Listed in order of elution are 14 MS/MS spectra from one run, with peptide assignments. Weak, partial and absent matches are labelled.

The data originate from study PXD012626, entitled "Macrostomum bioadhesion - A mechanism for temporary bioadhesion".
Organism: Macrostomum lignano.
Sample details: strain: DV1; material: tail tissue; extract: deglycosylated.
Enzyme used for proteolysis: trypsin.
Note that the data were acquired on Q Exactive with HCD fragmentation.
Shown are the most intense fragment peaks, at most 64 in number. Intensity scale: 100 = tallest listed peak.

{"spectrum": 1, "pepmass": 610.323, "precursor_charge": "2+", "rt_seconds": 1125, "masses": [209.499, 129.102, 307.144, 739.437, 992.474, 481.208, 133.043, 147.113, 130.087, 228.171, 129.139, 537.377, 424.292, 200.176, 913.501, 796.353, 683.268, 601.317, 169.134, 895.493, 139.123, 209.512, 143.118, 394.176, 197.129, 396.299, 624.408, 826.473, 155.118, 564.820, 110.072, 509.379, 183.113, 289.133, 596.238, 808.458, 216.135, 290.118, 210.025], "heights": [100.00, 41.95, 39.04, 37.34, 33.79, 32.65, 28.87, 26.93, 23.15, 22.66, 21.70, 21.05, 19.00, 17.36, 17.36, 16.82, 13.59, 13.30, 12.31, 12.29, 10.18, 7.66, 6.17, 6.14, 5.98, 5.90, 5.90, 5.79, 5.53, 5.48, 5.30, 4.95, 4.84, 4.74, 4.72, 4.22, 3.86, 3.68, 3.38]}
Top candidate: unassigned

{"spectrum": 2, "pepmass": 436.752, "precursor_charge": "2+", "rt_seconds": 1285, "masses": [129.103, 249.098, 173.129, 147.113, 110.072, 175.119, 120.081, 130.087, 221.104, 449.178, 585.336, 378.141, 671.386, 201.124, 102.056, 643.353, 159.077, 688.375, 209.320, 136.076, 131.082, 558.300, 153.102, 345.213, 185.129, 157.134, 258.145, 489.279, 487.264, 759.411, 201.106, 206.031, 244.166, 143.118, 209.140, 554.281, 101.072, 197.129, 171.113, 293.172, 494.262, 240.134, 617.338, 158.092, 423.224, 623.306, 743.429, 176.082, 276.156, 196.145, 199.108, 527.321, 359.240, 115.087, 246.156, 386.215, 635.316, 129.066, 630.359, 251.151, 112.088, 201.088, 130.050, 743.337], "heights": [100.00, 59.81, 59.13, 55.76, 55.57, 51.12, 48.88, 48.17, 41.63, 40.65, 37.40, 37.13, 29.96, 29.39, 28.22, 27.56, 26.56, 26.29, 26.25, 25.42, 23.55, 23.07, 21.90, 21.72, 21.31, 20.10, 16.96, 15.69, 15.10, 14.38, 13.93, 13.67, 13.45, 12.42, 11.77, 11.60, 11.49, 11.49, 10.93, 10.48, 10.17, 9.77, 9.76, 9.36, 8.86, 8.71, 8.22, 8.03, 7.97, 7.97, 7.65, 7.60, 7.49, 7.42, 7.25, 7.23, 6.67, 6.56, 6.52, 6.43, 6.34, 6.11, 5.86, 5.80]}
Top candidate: LAAQSLNR
Reliability: 85%
Other possibilities: none in contention
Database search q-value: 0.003
Ion assignments: 101.07 immonium Q, 112.09 immonium R-NH3, 157.13 a2, 158.09 y1-NH3, 175.12 y1, 185.13 b2, 489.28 y4, 617.34 y5, 688.38 y6, 759.41 y7

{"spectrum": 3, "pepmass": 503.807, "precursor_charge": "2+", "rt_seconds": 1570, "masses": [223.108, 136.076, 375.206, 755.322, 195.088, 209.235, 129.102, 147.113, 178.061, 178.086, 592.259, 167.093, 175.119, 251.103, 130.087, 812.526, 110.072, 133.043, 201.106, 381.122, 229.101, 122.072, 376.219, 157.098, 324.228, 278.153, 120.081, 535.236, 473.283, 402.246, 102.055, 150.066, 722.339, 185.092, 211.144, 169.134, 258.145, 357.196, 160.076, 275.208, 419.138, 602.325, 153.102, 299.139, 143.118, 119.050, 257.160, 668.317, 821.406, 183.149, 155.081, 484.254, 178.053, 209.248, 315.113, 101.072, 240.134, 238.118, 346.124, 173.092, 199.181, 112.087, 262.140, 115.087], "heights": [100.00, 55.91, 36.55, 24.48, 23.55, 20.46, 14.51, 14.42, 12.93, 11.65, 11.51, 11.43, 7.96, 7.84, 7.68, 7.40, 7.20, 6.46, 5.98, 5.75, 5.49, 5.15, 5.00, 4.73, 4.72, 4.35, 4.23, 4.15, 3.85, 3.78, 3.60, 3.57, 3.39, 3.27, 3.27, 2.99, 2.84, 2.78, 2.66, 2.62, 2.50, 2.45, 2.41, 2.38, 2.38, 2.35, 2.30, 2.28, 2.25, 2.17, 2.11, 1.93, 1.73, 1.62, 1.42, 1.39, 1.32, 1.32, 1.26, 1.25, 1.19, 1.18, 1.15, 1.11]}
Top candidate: GHPLLLTQK
Reliability: 30%
Other possibilities: none in contention
Ion assignments: 101.07 immonium Q, 110.07 immonium H, 129.10 y1-H2O, 130.09 y1-NH3, 147.11 y1, 167.09 a2, 195.09 b2, 257.16 y2-H2O, 258.15 y2-NH3, 376.22 y3, 812.53 y7

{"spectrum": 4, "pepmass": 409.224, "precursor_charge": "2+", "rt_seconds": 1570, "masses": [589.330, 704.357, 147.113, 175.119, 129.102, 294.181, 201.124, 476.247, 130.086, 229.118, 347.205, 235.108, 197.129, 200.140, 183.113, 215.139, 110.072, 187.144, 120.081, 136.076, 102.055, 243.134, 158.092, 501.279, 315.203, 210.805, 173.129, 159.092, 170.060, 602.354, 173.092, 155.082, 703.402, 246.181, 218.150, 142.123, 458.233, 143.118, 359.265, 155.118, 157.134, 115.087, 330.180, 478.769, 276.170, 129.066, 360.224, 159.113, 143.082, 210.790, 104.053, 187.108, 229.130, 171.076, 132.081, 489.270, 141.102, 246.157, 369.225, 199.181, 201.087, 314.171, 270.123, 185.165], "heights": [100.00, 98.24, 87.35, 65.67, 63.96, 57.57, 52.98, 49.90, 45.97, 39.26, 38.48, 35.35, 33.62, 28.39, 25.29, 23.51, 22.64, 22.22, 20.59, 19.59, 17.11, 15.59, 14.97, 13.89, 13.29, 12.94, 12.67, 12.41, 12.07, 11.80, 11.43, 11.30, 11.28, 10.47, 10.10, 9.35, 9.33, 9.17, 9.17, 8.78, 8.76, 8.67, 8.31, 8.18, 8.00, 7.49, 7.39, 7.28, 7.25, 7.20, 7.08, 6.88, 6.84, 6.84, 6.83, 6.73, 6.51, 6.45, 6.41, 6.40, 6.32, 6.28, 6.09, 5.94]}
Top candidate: IDIETAR
Reliability: 98%
Other possibilities: none in contention
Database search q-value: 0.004
Ion assignments: 102.06 immonium E, 158.09 y1-NH3, 175.12 y1, 201.12 a2, 229.12 b2, 229.13 y2-NH3, 246.16 y2, 330.18 y3-NH3, 347.21 y3, 458.23 y4-H2O, 476.25 y4, 589.33 y5, 704.36 y6

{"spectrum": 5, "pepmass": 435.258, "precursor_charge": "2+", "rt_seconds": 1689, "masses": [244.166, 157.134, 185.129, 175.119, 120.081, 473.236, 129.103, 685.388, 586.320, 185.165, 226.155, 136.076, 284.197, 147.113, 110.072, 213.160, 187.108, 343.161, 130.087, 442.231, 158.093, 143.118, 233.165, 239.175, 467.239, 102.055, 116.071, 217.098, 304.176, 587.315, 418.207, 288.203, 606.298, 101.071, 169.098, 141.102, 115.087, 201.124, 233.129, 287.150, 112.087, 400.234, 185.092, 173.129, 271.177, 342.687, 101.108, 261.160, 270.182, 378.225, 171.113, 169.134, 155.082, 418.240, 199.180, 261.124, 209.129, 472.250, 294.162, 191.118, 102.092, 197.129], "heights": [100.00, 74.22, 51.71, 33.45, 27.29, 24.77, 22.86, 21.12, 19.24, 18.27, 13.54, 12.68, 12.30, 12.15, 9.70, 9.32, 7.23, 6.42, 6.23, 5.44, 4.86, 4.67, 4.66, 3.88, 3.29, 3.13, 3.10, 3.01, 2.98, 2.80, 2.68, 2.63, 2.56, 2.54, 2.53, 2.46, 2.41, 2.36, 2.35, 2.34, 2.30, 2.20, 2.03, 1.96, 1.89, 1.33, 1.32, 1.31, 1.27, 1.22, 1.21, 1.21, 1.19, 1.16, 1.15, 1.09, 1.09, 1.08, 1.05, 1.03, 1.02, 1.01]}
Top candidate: AIVLGGDPK
Reliability: 80%
Other possibilities: none in contention
Ion assignments: 101.11 immonium K, 129.10 y1-H2O, 130.09 y1-NH3, 143.12 LG-CO internal, 147.11 y1, 157.13 a2, 171.11 LG internal, 185.13 b2, 185.17 IV-CO internal, 213.16 IV internal, 226.16 y2-H2O, 244.17 y2, 270.18 VLG internal, 284.20 b3, 343.16 LGGD internal, 473.24 y5, 586.32 y6, 685.39 y7

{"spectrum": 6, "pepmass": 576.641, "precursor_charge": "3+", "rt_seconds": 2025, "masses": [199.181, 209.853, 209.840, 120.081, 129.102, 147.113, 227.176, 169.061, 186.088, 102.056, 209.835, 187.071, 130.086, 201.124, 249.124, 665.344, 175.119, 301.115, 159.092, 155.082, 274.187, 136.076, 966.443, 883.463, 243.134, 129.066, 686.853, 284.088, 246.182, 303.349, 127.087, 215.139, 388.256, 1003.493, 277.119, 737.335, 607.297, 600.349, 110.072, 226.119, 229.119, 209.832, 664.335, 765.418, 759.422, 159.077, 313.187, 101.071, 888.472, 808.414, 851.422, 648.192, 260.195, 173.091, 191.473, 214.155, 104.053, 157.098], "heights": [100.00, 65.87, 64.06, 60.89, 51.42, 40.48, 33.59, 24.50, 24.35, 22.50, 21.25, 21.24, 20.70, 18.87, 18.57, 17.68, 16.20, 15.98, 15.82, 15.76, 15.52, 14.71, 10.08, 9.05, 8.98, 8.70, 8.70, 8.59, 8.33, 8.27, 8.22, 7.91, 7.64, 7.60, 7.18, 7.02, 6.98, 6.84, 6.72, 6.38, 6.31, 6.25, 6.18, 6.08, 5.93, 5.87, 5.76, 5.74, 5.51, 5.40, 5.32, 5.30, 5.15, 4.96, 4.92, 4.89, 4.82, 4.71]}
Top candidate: IIEGPSKDELEEAAVK
Reliability: 98%
Other possibilities: none in contention
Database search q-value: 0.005
Ion assignments: 102.06 immonium E, 129.10 y1-H2O, 130.09 y1-NH3, 147.11 y1, 199.18 a2, 227.18 b2, 246.18 y2, 313.19 PSK internal, 388.26 y4, 686.85 y13^2, 759.42 y7, 888.47 y8, 1003.49 y9

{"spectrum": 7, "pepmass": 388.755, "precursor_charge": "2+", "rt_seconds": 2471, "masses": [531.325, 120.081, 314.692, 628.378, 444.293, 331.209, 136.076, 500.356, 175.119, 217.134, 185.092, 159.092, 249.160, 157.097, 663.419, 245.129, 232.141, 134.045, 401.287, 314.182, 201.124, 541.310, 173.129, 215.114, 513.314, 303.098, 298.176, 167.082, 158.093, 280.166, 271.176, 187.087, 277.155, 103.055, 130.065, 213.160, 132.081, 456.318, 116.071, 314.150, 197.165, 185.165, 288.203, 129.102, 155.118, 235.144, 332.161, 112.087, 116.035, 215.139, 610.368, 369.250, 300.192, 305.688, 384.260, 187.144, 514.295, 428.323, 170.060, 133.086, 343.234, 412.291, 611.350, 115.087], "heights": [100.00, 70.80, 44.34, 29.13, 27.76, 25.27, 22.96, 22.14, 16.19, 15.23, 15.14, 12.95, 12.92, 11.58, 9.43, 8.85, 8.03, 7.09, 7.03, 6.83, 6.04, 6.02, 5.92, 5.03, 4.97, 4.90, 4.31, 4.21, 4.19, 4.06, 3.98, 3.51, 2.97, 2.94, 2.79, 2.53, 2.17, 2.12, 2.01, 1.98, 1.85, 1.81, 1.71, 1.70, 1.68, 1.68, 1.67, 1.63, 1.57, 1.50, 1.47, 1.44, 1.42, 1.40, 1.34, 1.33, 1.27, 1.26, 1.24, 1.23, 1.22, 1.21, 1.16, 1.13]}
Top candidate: not identified

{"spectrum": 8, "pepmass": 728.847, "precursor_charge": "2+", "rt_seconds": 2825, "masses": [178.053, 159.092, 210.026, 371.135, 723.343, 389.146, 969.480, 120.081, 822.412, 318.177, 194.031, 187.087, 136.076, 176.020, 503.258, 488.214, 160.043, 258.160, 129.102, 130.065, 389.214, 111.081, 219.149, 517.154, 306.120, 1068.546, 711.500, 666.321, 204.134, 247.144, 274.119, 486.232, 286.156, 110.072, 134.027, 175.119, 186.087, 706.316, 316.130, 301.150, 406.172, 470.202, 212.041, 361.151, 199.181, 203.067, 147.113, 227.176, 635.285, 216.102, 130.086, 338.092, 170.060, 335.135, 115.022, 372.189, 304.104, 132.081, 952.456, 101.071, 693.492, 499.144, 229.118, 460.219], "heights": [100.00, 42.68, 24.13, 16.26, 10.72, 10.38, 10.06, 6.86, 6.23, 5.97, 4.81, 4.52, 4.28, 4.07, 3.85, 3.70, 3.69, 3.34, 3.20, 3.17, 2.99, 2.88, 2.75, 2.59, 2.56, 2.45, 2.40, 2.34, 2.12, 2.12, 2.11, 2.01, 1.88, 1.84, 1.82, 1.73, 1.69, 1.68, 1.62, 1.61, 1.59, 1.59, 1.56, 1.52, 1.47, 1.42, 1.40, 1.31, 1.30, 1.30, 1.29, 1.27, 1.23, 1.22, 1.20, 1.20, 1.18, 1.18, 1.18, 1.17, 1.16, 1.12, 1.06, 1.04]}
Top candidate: no reliable match

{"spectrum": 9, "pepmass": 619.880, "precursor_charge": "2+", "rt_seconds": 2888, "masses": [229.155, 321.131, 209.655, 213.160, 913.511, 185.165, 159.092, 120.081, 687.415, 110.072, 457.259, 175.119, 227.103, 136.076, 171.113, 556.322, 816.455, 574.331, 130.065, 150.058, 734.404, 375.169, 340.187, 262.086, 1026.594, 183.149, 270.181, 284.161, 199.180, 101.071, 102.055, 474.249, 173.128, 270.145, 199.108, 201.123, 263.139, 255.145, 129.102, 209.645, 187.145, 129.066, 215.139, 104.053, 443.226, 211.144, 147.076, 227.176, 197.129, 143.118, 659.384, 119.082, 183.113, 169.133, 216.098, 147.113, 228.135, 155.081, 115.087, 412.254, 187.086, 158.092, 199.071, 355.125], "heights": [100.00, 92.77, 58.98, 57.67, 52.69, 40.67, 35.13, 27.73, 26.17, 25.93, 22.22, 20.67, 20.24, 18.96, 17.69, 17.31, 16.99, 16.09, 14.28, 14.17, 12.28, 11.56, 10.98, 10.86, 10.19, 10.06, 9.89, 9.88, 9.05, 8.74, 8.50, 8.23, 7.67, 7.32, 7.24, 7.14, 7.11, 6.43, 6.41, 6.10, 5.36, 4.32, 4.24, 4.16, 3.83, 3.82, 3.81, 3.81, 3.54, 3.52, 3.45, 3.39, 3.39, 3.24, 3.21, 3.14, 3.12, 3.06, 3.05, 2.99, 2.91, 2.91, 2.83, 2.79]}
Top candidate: IVLPELATNIR
Reliability: 90%
Other possibilities: none in contention
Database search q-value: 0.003
Ion assignments: 102.06 immonium E, 158.09 y1-NH3, 175.12 y1, 185.17 a2, 213.16 b2, 340.19 LPE internal, 457.26 y8^2, 556.32 y5-H2O, 574.33 y5, 687.42 y6, 816.46 y7, 913.51 y8, 1026.59 y9

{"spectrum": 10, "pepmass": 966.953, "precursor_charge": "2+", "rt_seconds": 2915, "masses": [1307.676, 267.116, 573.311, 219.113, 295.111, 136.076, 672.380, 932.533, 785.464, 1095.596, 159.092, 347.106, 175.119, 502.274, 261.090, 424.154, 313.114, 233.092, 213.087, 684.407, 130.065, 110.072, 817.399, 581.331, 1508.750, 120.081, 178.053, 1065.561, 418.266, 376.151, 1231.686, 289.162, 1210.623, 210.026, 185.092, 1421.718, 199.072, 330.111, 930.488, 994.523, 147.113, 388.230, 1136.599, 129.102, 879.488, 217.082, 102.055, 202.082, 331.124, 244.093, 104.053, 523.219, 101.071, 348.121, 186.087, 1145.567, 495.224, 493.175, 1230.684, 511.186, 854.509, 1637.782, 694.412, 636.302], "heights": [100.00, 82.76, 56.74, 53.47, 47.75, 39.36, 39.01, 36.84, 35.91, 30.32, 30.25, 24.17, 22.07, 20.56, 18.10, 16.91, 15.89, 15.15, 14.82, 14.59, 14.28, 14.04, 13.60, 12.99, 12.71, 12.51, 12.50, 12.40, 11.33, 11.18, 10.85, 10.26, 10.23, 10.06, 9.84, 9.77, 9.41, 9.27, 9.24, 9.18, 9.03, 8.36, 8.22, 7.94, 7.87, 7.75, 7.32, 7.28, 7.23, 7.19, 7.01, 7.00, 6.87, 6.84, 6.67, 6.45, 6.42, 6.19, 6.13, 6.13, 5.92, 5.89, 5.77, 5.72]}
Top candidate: not identified

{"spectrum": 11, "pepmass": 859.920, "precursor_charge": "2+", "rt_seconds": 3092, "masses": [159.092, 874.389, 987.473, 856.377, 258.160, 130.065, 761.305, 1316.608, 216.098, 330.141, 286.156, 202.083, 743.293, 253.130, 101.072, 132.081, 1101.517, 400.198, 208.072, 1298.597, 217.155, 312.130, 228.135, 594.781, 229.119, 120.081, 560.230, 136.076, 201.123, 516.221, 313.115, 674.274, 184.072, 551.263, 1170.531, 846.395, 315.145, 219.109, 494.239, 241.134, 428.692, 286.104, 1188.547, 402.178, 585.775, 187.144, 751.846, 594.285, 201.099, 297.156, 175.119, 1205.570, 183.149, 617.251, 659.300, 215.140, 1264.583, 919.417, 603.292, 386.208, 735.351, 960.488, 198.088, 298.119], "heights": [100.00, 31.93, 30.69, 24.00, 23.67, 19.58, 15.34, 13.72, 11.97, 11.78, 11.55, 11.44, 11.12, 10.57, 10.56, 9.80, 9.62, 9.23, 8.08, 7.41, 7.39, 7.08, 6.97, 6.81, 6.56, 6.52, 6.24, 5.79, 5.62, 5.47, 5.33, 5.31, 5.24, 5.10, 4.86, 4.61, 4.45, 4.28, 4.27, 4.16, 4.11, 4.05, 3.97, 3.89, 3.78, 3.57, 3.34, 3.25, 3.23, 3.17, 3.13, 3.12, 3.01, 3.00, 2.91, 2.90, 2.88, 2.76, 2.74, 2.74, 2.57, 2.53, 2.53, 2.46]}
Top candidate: not identified

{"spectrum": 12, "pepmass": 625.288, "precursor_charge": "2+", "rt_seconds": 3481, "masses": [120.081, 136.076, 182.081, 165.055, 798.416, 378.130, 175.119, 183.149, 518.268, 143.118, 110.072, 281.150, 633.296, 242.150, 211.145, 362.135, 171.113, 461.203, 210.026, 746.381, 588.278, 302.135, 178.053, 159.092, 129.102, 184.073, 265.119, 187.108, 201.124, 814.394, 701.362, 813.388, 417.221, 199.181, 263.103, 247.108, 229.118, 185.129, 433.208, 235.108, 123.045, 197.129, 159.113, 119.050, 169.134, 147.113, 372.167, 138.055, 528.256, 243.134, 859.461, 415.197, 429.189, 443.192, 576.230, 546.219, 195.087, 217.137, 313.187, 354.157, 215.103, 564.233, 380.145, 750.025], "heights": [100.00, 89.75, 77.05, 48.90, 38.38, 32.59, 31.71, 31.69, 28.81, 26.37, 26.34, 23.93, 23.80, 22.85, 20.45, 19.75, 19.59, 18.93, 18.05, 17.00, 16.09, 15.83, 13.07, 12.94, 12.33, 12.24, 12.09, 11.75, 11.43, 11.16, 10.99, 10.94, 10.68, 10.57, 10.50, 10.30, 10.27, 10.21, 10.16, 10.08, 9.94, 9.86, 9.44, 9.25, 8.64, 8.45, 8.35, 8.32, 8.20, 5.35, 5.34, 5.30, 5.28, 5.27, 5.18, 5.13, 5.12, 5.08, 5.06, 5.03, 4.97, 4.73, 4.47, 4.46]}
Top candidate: unassigned

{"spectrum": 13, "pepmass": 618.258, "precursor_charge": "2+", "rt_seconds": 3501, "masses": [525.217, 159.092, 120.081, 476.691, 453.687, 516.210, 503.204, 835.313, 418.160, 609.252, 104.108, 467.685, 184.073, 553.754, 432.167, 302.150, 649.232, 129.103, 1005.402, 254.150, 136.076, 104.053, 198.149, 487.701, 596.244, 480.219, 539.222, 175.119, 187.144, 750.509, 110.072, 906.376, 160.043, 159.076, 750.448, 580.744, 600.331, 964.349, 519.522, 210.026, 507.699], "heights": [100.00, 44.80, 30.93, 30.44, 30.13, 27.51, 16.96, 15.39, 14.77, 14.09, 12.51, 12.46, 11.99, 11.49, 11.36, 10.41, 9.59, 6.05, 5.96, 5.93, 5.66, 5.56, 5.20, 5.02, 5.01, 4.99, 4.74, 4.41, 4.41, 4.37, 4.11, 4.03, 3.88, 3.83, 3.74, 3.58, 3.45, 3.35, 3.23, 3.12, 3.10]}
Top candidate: unassigned

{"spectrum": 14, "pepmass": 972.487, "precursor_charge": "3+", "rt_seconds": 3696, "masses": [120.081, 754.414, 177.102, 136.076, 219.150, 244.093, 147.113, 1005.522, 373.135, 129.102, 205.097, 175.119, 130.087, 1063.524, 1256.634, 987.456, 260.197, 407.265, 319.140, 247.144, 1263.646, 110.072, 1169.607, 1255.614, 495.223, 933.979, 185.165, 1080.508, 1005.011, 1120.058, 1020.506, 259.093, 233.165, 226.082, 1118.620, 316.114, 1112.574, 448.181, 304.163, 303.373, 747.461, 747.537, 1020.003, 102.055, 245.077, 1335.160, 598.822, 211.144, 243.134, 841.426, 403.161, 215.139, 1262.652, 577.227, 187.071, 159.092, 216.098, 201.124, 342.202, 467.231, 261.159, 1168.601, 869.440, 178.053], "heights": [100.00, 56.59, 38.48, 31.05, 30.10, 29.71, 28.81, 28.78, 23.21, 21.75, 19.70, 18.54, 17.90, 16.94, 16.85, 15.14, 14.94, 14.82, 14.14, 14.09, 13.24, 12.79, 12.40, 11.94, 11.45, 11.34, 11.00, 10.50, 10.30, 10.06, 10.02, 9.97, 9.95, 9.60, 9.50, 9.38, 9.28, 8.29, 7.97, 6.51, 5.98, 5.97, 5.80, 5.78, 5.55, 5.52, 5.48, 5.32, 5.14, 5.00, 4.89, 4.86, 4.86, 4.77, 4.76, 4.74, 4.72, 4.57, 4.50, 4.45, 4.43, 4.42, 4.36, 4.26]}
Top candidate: unknown